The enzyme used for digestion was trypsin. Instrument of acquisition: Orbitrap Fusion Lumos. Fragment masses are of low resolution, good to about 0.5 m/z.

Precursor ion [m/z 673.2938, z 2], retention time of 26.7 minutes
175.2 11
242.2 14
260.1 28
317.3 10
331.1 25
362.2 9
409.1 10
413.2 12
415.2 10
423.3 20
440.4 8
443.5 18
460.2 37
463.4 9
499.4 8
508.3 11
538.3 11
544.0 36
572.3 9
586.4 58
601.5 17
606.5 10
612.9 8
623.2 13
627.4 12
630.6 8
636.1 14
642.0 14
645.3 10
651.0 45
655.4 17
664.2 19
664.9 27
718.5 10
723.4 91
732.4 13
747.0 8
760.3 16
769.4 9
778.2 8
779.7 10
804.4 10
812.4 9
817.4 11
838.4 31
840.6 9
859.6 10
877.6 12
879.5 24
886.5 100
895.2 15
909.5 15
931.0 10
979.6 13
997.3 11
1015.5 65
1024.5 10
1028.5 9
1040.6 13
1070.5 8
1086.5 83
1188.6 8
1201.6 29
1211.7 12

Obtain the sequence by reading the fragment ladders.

Given a precursor m/z of 673.2938 and a charge of 2+, the neutral mass equals 1344.573 Da.

y ions, from the C-terminus, starting at water plus a proton (19.018):
y1 175.2: +156.2 = R
y3 423.3: +248.1 = a gap that could be F + T, or M(+15.99) + T
y5 723.4: +300.1 = a gap that could be H + Y, or N + W
y6 886.5: +163.1 = Y
y7 1015.5: +129.0 = E
y8 1086.5: +71.0 = A
y9 1201.6: +115.1 = D
Step from the final y ion to the whole peptide (MH+): 144.0 = S with the terminal +57.02

Series: b; read from: N-terminus; start: a proton (1.007):
b2 260.1: +259.1 = a gap that could be C(+57.02) + V, or K/Q + M
b3 331.1: +71.0 = A
b4 460.2: +129.1 = E
b5 623.2: +163.0 = Y
b6 760.3: +137.1 = H
b8 1070.5: +310.2 = a gap that could be F + Y, or M(+15.99) + Y
From the last b ion to the whole peptide (MH+, less water): 257.1 = a gap that could be A + W, or C(+57.02) + P, or E + K/Q, or R + T

Joining the ladders at b 760.3 and y 423.3: 163.0 = Y
Joining the ladders at b 1070.5 and y 423.3: 147.2 = F
Joining the ladders at b 1070.5 and y 175.2: 100.9 = T

Record: peptide [+57.0215]-SDAEYHYFTR, matched; mass 1344.573 Da, calculated.

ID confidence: 0.85
Labelled peaks: y_1 at 175.2, b_2-H2O at 242.2, b_2 at 260.1, b_3 at 331.1, y_5++ at 362.2, y_3 at 423.3, b_4 at 460.2, y_7++ at 508.3, y_8++ at 544.0, y_4 or b_9++ at 586.4, y_9++ at 601.5, b_5 at 623.2, parent-H2O++ at 664.2, y_5 at 723.4, a_6 at 732.4, b_6 at 760.3, y_6 at 886.5, y_7 at 1015.5, b_8 at 1070.5, y_8 at 1086.5, y_9 at 1201.6